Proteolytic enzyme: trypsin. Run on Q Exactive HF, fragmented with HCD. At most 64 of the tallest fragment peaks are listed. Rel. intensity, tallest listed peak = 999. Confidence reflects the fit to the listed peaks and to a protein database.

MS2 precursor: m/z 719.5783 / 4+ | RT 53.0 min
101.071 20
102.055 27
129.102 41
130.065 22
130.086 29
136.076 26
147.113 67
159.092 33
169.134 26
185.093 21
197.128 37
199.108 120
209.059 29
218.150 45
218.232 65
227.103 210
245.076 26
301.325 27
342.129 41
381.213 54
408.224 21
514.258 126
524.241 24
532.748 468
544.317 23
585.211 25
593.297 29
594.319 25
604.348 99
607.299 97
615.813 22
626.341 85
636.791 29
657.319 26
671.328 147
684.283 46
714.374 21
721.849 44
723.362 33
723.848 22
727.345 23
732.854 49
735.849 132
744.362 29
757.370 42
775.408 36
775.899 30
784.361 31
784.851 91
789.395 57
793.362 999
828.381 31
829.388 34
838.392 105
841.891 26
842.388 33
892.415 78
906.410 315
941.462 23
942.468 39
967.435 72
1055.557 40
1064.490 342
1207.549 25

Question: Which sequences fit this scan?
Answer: RQREPTMQWQEDPEPEDENVYAK
Estimated probability: 0.99

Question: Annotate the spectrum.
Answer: 147.11 y1; 218.15 y2; 381.21 y3; 594.32 y5; 723.36 y6; 838.39 y7; 967.44 y8; 1064.49 y9; 532.75 y9 2+; 514.26 b8 2+; 607.30 b9 2+; 671.33 b10 2+; 735.85 b11 2+; 793.36 b12 2+; 841.89 b13 2+; 906.41 b14 2+; 129.10 y1-H2O; 130.09 y1-NH3; 636.79 y11-H2O 2+; 784.36 b12-H2O 2+; 784.85 b12-NH3 2+; 199.11 internal-PT; 227.10 internal-EP; 245.08 internal-ED; 342.13 internal-EDP; 585.21 internal-PEDEN; 684.28 internal-PEDENV; 101.07 Imm-Q; 102.06 Imm-E; 136.08 Imm-Y; 159.09 Imm-W; 842.39 b13 2+ M+1